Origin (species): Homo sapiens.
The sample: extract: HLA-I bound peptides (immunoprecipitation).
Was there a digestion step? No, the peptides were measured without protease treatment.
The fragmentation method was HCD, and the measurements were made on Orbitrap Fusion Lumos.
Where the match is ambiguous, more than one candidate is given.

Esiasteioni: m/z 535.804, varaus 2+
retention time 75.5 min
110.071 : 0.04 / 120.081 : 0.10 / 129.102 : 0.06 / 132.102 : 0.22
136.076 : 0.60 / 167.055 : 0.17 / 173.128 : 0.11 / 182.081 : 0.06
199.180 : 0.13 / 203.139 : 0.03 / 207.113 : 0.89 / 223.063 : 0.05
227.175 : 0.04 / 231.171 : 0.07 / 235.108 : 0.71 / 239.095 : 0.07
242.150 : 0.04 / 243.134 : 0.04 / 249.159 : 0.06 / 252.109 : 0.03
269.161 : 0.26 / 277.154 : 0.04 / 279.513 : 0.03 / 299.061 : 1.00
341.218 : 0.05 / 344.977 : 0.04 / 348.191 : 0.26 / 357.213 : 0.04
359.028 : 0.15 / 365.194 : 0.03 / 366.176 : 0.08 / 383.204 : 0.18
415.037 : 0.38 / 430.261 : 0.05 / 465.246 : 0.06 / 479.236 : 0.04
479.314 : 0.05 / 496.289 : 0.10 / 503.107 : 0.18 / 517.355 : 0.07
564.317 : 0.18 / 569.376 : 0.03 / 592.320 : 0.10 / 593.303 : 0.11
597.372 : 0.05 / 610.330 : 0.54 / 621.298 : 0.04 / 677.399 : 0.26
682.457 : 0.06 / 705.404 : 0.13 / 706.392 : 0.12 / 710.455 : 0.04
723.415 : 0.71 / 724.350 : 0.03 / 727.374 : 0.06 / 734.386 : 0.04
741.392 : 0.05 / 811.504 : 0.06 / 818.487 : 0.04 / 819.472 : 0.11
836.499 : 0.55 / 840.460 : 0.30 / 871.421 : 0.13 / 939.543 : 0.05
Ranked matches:
#1 AYLLNLNHL (99%)
Formula: C50H79N13O13
Calculated monoisotopic mass: 1069.5920 Da
Cleavages seen: 7 of 8
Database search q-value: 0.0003
Species: Homo sapiens
Neutral mass: 1069.593 Da
Order not fixed by the main ion series: A1-Y2
Fragment matches:
- a2, 207.113
- y6, 723.415
- b2, 235.108
- immonium Y, 136.076
- y7, 836.499
- y5, 610.330
- b3, 348.191
- y2, 269.161
- y1, 132.102
- y3, 383.204
- LL-CO internal, 199.180
- y6-NH3, 706.392
- y7-NH3, 819.472
- y5-NH3, 593.303
- y4, 496.289
- y3-NH3, 366.176
- YL-CO internal, 249.159
- LLN internal, 341.218
- NLNH internal, 479.236
- YL internal, 277.154
- LL internal, 227.175
- immonium H, 110.071
- y3-H2O, 365.194
- NH internal, 252.109